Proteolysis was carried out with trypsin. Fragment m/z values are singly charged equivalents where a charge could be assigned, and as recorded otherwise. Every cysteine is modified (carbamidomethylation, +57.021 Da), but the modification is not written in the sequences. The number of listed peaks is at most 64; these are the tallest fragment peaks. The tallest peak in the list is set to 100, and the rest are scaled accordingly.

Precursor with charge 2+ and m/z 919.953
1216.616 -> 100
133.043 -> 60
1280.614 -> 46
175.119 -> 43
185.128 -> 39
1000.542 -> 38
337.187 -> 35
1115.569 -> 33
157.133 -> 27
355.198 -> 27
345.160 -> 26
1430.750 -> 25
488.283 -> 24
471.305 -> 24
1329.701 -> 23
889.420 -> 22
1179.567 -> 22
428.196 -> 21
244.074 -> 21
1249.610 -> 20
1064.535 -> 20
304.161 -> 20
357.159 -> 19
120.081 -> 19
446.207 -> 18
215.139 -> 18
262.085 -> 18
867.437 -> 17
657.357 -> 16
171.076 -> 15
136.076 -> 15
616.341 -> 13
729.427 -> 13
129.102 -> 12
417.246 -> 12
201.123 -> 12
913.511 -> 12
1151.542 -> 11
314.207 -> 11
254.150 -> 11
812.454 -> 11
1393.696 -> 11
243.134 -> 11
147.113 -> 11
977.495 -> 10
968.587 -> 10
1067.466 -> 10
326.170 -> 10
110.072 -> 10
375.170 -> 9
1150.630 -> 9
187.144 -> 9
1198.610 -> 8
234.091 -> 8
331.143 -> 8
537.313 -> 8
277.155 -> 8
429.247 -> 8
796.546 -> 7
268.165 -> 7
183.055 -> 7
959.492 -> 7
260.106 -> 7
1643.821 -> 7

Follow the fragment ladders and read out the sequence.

The precursor at m/z 919.953 with charge 2+ has a neutral mass of 1837.891 Da.

For the y series, read from the C-terminus and start from water plus a proton (19.018):
y1 175.119: +156.101 = R
y2 304.161: +129.042 = E
y3 417.246: +113.085 = L/I
y4 488.283: +71.037 = A
y5 616.341: +128.058 = Q
y6 729.427: +113.086 = L/I
y 1064.535: +335.108 = residues left unassigned
y 1179.567: +115.032 = D
y 1280.614: +101.047 = T
y 1393.696: +113.082 = L/I
MH+ - last y ion: 445.20 = residues left unassigned

We read the b series from the N-terminus, starting from a proton (1.007):
b2 185.128: +184.121 = possibly A + L/I (order not shown)
b3 345.160: +160.032 = C(+57.02)
b4 446.207: +101.047 = T

What the steps support is [184.121 Da]CTLTD[335.108 Da]LQALER; they leave the rest open. Each L may be isoleucine.

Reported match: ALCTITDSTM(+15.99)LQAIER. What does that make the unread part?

- AL: calculated 184.121, observed 184.121
- STM(+15.99): calculated 335.115, observed 335.108
The peptide's calculated mass is 1837.891 Da.

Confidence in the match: 99%
Labelled peaks:
175.119 y1
304.161 y2
417.246 y3
488.283 y4
616.341 y5
729.427 y6
1064.535 y9
1179.567 y10
1280.614 y11
1393.696 y12
185.128 b2
345.160 b3
446.207 b4
913.511 y8-64
959.492 y8-18
1000.542 y9-64
1115.569 y10-64
1216.616 y11-64
1329.701 y12-64
1430.750 y13-64
428.196 b4-18
157.133 a2
357.159 int LCT-18
375.170 int LCT
133.043 imm C(cam)